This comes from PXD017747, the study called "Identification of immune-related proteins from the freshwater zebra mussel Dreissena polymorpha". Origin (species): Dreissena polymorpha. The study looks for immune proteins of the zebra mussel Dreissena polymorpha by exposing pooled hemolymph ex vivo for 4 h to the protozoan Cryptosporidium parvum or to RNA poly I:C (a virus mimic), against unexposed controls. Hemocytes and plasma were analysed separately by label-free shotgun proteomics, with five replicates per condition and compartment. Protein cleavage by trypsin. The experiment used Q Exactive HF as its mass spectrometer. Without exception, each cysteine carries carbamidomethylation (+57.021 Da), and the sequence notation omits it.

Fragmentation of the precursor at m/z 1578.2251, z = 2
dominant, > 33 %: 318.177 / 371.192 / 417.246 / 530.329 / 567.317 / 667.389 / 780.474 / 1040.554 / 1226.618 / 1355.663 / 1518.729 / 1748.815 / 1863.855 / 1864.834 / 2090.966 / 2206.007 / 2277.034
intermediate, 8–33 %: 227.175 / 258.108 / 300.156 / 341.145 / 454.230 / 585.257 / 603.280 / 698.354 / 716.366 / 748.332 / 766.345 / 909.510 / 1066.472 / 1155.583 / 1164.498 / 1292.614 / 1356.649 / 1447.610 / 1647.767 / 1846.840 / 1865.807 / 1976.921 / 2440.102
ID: ILGEATMYADNIDTEYEADMELHLVNGK - almost certain, 99%
Monoisotopic mass: 3154.4475 Da
Error: -3.7 ppm
Intensity explained: 76%
Bond coverage: 20 of 27
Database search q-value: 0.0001
Residues the ladder does not order: G3-M7, N26-K28
Marked peaks: y3 at 318.177 | y4 at 417.246 | y5 at 530.329 | y6 at 667.389 | y7 at 780.474 | y8 at 909.510 | y9 at 1040.554 | y10 at 1155.583 | y11 at 1226.618 | y12 at 1355.663 | y13 at 1518.729 | y14 at 1647.767 | y15 at 1748.815 | y16 at 1863.855 | y17 at 1976.921 | y18 at 2090.966 | y19 at 2206.007 | y20 at 2277.034 | y21 at 2440.102 | b2 at 227.175 | b7 at 716.366 | b12 at 1292.614 | b6-H2O at 567.317 | b7-H2O at 698.354 | int. GEA at 258.108 | int. LGE at 300.156 | int. LGEA at 371.192